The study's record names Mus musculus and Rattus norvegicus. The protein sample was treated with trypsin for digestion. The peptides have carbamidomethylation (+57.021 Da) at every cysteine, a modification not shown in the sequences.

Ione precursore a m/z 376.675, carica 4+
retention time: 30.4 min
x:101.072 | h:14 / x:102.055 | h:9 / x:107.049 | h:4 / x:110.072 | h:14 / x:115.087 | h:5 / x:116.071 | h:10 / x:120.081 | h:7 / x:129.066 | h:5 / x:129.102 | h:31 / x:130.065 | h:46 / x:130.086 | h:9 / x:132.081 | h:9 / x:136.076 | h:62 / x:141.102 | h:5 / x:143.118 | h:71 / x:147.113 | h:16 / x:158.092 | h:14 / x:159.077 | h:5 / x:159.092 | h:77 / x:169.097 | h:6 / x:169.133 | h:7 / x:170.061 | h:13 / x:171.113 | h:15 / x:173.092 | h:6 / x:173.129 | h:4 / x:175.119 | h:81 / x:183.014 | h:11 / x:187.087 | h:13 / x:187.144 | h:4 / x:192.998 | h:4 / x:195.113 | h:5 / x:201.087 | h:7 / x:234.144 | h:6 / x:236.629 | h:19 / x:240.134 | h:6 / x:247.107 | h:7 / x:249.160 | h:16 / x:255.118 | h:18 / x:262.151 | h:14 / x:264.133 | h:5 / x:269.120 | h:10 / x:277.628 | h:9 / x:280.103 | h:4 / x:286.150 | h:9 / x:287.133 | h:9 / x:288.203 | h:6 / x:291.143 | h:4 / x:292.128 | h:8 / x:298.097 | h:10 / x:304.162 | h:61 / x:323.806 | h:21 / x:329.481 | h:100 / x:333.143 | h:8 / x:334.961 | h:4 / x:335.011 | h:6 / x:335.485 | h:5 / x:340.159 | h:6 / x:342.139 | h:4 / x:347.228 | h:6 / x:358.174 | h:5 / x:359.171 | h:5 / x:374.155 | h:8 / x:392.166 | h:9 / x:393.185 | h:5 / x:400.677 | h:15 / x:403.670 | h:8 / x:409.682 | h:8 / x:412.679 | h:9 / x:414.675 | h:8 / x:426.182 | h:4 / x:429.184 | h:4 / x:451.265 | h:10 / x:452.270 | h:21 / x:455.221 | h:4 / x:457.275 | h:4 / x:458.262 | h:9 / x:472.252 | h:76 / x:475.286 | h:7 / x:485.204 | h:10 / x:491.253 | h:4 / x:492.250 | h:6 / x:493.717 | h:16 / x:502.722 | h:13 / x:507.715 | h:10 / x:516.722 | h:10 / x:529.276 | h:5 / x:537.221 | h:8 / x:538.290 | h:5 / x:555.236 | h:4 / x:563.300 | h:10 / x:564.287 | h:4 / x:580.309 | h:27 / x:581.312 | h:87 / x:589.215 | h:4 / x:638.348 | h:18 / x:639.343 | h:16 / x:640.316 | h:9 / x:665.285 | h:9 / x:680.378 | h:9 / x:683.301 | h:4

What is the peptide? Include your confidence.
EKCHQYWPAER (98%)

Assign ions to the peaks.
| m/z | ion |
|---|---|
| 101.07 | Imm-Q |
| 102.06 | a(1) |
| 110.07 | Imm-H |
| 136.08 | Imm-Y |
| 158.09 | y(1)-NH3 |
| 159.09 | Imm-W |
| 175.12 | y(1) |
| 236.63 | y(4)(2+) |
| 240.13 | b(2)-H2O |
| 286.15 | y(2)-H2O |
| 287.13 | y(2)-NH3 |
| 304.16 | y(2) |
| 333.14 | b(5)-H2O(2+) |
| 358.17 | y(3)-NH3 |
| 414.68 | b(6)-H2O(2+) |
| 455.22 | y(4)-NH3 |
| 472.25 | y(4) |
| 507.72 | b(7)-H2O(2+) |
| 516.72 | b(7)(2+) |
| 537.22 | b(4)-H2O |
| 555.24 | b(4) |
| 589.22 | int CHQY |
| 640.32 | y(5)-H2O |
| 665.29 | b(10)(2+) |

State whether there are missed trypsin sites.
1, C-terminal to K2.

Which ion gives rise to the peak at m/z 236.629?
The signal at m/z 236.629 corresponds to y(4)(2+), namely the last 4 residues (PAER), charge 2+.